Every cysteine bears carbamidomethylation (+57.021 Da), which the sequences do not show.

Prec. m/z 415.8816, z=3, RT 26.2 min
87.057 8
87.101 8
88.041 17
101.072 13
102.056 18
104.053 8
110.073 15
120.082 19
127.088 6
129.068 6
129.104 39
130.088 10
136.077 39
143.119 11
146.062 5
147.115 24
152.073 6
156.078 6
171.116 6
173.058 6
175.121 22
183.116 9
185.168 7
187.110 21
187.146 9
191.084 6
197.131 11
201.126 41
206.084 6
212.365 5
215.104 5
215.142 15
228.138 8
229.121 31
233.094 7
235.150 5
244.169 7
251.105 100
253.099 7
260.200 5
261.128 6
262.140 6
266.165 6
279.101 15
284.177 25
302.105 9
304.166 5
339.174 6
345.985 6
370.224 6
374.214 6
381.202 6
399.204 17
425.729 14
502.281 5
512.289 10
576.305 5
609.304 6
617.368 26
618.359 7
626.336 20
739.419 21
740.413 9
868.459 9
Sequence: DYVEINIDHK
Assignment confidence: 99%
Formula: C55H84N14O19
Explained intensity: 59%
Cleavages seen: 8 of 9
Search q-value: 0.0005
From protein: Vigilin (HDLBP, Q00341)
Species: Homo sapiens
Observed mass: 1244.623 Da
Ions assigned:
mz,ion
87.057,imm N
88.041,a1+
102.056,imm E
110.073,imm H
129.104,y1-H2O+
130.088,y1-NH3+
136.077,imm Y
147.115,y1+
201.126,internal-VE-CO
228.138,internal-IN
229.121,internal-VE
251.105,a2+
253.099,internal-DH
266.165,y2-H2O+
279.101,b2+
284.177,y2+
399.204,y3+
425.729,y7-H2O++
512.289,y4+
609.304,y5-NH3+
626.336,y5+
739.419,y6+
868.459,y7+

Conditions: Sample species: Homo sapiens. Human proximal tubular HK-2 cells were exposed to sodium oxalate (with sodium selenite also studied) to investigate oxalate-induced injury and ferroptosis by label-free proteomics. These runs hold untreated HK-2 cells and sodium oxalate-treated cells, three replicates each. Conditions of this sample: strain: HK-2; material: cells. For digestion, trypsin was used. Which instrument and fragmentation? Q Exactive and HCD.